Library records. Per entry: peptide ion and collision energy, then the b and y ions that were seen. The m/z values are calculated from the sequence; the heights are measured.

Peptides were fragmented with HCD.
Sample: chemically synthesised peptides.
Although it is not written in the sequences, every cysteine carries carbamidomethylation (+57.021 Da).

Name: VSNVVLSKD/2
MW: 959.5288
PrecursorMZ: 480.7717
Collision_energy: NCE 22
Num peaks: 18
134.045 387 y1
187.108 469 b2
262.140 122 y2
301.151 326 b3
349.172 306 y3
387.721 102 y7²⁺
400.219 530 b4
414.253 326 b8²⁺
431.237 469 y8²⁺
462.256 489 y4
499.287 245 b5
561.324 999 y5
612.372 143 b6
660.393 245 y6
699.404 41 b7
774.436 652 y7
827.499 245 b8
861.468 714 y8

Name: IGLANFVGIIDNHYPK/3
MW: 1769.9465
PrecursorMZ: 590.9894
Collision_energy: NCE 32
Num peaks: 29
147.113 30 y1
171.113 300 b2
244.166 270 y2
284.197 130 b3
329.669 20 y5²⁺
355.234 20 b4
407.229 130 y3
443.725 80 y7²⁺
469.277 30 b5
500.267 50 y8²⁺
528.777 170 y9²⁺
544.288 60 y4
578.311 210 y10²⁺
616.345 40 b6
651.846 160 y11²⁺
658.331 120 y5
708.867 230 y12²⁺
744.386 300 y13²⁺
772.435 60 b8
773.358 250 y6
800.928 70 y14²⁺
829.438 330 y15²⁺
885.519 20 b9
886.442 420 y7
999.526 120 y8
1056.547 999 y9
1155.616 360 y10
1302.684 100 y11
1416.727 40 y12

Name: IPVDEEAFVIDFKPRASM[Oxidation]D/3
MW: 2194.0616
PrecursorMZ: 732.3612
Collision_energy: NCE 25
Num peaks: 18
211.144 400 b2
310.213 100 b3
484.237 400 y8²⁺
598.292 100 y10²⁺
692.303 699 y6
721.361 100 y12²⁺
756.879 100 y13²⁺
820.398 100 y7
821.401 200 y14²⁺
885.922 200 y15²⁺
901.430 200 b8
943.435 999 y16²⁺
967.467 200 y8
992.970 899 y17²⁺
1000.499 200 b9
1041.496 500 y18²⁺
1082.494 200 y9
1195.578 100 y10

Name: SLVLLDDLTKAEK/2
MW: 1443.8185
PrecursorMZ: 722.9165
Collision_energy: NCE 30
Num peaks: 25
147.113 90 y1
201.123 989 b2
276.155 40 y2
300.192 999 b3
347.193 110 y3
413.276 300 b4
460.240 40 y8²⁺
475.287 100 y4
516.782 130 y9²⁺
526.360 50 b5
573.324 390 y10²⁺
576.335 110 y5
622.858 500 y11²⁺
641.387 10 b6
679.401 20 y12²⁺
689.419 130 y6
756.414 20 b7
804.446 260 y7
919.473 839 y8
970.546 20 b9
1032.557 959 y9
1145.641 779 y10
1169.678 40 b11
1244.710 260 y11
1298.720 70 b12

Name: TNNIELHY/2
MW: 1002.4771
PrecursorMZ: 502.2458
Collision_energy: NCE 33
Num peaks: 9
182.081 999 y1
216.098 340 b2
319.140 599 y2
330.141 90 b3
432.224 200 y3
561.267 270 y4
674.351 140 y5
788.394 210 y6
902.437 70 y7

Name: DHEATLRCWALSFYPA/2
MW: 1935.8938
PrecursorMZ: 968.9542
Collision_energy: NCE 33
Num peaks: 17
187.108 999 y2
253.093 320 b2
350.171 150 y3
382.136 180 b3
453.173 100 b4
585.261 150 b9²⁺
620.780 739 b10²⁺
677.322 350 b11²⁺
720.838 350 b12²⁺
794.372 90 b13²⁺
823.406 40 b7
875.904 40 b14²⁺
1240.553 130 b10
1353.637 120 b11
1440.669 60 b12
1587.737 100 b13
1750.801 100 b14

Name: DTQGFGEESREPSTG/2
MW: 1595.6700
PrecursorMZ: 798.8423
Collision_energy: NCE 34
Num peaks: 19
177.087 140 y2
217.082 160 b2
264.119 50 y3
345.140 80 b3
361.172 260 y4
402.162 400 b4
490.214 20 y5
549.230 40 b5
646.315 120 y6
733.348 350 y7
735.294 20 b7
862.390 310 y8
991.433 160 y9
1048.454 999 y10
1107.470 50 b10
1195.523 270 y11
1236.513 100 b11
1252.544 569 y12
1380.603 20 y13

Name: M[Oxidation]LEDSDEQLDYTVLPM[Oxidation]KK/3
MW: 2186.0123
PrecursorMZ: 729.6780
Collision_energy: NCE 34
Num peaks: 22
147.113 80 y1
261.127 270 b2
275.208 90 y2
390.169 200 b3
416.752 30 y7²⁺
422.243 50 y3
498.283 40 y8²⁺
505.196 80 b4
519.296 999 y4
555.797 30 y9²⁺
592.228 40 b5
632.380 310 y5
707.255 150 b6
731.448 180 y6
832.496 220 y7
836.298 90 b7
995.559 160 y8
1077.440 30 b9
1110.586 190 y9
1192.467 50 b10
1223.670 70 y10
1351.729 20 y11

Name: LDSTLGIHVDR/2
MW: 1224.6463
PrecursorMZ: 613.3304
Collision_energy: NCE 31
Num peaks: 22
175.119 270 y1
229.118 270 b2
290.146 90 y2
316.150 70 b3
320.182 20 y5²⁺
348.693 80 y6²⁺
389.214 140 y3
405.235 120 y7²⁺
417.198 70 b4
455.759 80 y8²⁺
499.275 230 y9²⁺
526.273 460 y4
556.788 160 y10²⁺
587.304 20 b6
639.357 150 y5
696.379 999 y6
809.463 410 y7
837.446 40 b8
910.510 160 y8
997.543 290 y9
1051.542 10 b10
1112.569 170 y10